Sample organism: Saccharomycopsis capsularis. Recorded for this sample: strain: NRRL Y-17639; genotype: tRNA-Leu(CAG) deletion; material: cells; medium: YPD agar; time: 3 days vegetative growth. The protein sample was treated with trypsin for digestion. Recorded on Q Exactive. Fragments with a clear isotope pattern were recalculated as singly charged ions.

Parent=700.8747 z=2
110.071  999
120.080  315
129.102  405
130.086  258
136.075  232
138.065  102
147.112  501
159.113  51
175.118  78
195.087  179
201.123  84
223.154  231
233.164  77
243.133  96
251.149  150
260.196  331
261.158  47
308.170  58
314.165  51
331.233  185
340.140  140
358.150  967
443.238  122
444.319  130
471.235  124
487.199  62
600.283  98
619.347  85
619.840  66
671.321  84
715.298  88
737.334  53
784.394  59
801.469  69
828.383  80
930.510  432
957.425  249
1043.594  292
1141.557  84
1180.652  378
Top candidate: unassigned
Measured neutral mass: 1399.735 Da